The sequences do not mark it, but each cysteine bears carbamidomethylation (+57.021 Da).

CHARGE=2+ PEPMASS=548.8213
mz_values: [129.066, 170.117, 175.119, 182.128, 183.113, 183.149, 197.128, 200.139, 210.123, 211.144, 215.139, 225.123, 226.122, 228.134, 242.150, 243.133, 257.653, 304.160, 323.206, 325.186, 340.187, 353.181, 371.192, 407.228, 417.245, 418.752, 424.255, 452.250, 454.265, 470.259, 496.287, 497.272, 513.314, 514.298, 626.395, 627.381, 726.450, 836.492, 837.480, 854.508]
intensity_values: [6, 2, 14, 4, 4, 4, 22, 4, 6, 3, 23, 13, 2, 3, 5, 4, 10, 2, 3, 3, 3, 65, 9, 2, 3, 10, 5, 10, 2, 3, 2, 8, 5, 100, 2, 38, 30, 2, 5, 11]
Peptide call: EIQVIPLQ[Deamidated]R - high, 99%
PTMs: deamidation on Q8; Formula: C49H85N13O15; Error: -0.7 ppm; Explained intensity: 82%; Cleavages seen: 7 of 8; Protein match: Inositol monophosphatase 1 (IMPA1, P29218); Species: Homo sapiens; Residues the ladder does not order: E1-I2
Fragment matches: {"y1": 175.119, "y2": 304.160, "y3": 417.245, "y4": 514.298, "y4^2": 257.653, "y5": 627.381, "y6": 726.450, "y7": 854.508, "b2": 243.133, "b3": 371.192, "b4": 470.259, "y4-18": 496.287, "y4-17": 497.272, "y7-17": 837.480, "b2-18": 225.123, "b3-18": 353.181, "b4-18": 452.250, "a2": 215.139, "internal IP-28": 183.149, "internal QV-28": 200.139, "internal IP": 211.144, "internal QV": 228.134, "internal IQ": 242.150, "internal PLQ[Deamidated]": 340.187}

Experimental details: Sample species: Homo sapiens. The protease used was trypsin. Dissociation method: HCD.